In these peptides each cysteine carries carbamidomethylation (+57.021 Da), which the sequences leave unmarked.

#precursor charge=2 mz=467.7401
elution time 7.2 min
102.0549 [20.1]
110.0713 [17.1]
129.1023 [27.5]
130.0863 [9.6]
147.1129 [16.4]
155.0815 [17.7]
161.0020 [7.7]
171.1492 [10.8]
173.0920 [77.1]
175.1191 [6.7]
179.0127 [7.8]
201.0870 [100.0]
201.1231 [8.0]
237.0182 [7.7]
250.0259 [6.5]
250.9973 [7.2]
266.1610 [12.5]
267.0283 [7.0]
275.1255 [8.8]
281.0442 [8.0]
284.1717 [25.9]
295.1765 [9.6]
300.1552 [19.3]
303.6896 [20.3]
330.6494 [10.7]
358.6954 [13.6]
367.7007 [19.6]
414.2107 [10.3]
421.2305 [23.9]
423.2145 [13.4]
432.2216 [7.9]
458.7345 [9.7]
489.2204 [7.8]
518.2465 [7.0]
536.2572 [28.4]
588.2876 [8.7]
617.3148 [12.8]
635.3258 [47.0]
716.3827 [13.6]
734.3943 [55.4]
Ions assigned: 147.1129 (y1) | 284.1717 (y2) | 421.2305 (y3) | 536.2572 (y4) | 635.3258 (y5) | 734.3943 (y6) | 367.7007 (y6 2+) | 432.2216 (y7 2+) | 201.0870 (b2) | 300.1552 (b3) | 129.1023 (y1-H2O) | 130.0863 (y1-NH3) | 266.1610 (y2-H2O) | 518.2465 (y4-H2O) | 617.3148 (y5-H2O) | 716.3827 (y6-H2O) | 358.6954 (y6-H2O 2+) | 423.2145 (y7-H2O 2+) | 173.0920 (a2) | 458.7345 (precursor-H2O 2+) | 275.1255 (int. HH) | 489.2204 (int. VDHH) | 102.0549 (immonium E) | 110.0713 (immonium H)
Match: AEVVDHHK [confident, 99%]
Modifications: none
Calculated monoisotopic mass: 933.4668 Da
Error: -1.3 ppm
Matched intensity: 79%
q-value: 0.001
Taxon: Streptomyces albidoflavus
Peptide ends: one end was not made by the enzyme
Residues the ladder does not order: none

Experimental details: Peptides were generated by digestion with trypsin. Instrument and fragmentation method: Orbitrap Exploris 480, HCD.